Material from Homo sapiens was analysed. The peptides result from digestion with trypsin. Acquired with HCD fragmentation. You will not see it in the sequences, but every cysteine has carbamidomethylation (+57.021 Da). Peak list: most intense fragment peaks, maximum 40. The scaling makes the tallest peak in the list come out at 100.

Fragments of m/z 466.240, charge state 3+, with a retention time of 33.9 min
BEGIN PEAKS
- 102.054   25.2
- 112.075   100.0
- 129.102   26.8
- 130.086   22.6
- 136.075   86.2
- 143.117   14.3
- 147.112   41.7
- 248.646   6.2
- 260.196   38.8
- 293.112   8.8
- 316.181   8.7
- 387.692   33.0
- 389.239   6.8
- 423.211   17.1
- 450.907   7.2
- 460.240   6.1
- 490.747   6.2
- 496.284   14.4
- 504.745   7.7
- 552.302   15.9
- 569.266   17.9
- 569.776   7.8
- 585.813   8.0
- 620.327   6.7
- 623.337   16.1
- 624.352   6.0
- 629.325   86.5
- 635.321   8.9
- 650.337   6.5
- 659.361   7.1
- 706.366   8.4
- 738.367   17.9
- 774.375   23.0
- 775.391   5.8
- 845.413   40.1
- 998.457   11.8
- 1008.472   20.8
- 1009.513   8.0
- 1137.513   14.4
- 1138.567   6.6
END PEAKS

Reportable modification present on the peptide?
Reportable modification: yes; acetylation on the N-terminus.

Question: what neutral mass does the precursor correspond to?
The m/z less the proton mass (1.00728), all multiplied by 3, is 1395.698 Da.

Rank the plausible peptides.
[Acetyl]-PSRLYDAYELK (0.99)

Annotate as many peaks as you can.
102.054 imm. E | 112.075 a1 | 129.102 y1-H2O | 130.086 y1-NH3 | 136.075 imm. Y | 147.112 y1 | 248.646 b4²⁺ | 260.196 y2 | 293.112 int. YE | 387.692 b6²⁺ | 389.239 y3 | 423.211 b7²⁺ | 460.240 precursor-H2O³⁺ | 496.284 b4 | 504.745 b8²⁺ | 552.302 y4 | 569.266 b9²⁺ | 585.813 y9²⁺ | 620.327 y10-H2O²⁺ | 623.337 y5 | 629.325 y10²⁺ | 738.367 y6 | 774.375 b6 | 845.413 b7 | 1008.472 b8 | 1137.513 b9